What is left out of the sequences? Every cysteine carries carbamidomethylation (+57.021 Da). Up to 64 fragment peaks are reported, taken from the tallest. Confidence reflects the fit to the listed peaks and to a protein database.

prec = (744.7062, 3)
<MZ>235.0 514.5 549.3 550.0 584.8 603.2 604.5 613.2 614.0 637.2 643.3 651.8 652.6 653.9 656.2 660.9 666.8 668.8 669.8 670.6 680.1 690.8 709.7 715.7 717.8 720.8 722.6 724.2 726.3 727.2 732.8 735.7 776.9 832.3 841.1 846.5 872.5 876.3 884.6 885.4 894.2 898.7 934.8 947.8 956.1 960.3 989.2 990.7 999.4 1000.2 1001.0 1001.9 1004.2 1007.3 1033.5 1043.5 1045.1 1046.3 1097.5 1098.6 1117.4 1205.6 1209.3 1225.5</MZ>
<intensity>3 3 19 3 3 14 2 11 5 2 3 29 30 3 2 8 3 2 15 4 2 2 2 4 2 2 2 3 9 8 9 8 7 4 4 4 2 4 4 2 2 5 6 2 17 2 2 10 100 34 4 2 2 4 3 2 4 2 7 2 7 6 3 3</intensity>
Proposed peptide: SFSDDQTLLGAPQDFNIHVK, 0.99
PTMs: none
Formula: C99H150N26O33
Theoretical neutral mass: 2231.0859 Da
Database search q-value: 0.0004
Organism: Acetobacterium wieringae
Observed mass: 2231.097 Da
Order not shown by the fragments: S1-F2, P12-Q13, D14-V19
What each peak is:
m/z 549.3: y9 2+
m/z 584.8: y10 2+
m/z 613.2: y11 2+
m/z 669.8: y12 2+
m/z 726.3: y13 2+
m/z 776.9: y14 2+
m/z 841.1: y15 2+
m/z 872.5: y7
m/z 876.3: b8-H2O
m/z 898.7: y16 2+
m/z 956.1: y17 2+
m/z 990.7: y18-H2O 2+
m/z 999.4: y18 2+
m/z 1043.5: b19 2+
m/z 1097.5: y9
m/z 1098.6: y9 isotope

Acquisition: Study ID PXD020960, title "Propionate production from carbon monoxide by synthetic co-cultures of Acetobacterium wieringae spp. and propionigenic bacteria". Species in the dataset: Acetobacterium wieringae and Anaerotignum neopropionicum DSM 3847. Cell pellets lysed in SDS buffer with sonication; 60 µg protein run shortly on SDS-PAGE, lane cut into four slices, reduced, alkylated, in-gel trypsin digested, C18 cleanup; nanoLC C18 reversed phase, LTQ-Orbitrap XL positive mode, data-dependent CID MS/MS, label-free quantitation. Protein digestion was performed with trypsin. Fragmented by CID. Expect fragment mass errors of up to 0.5 m/z.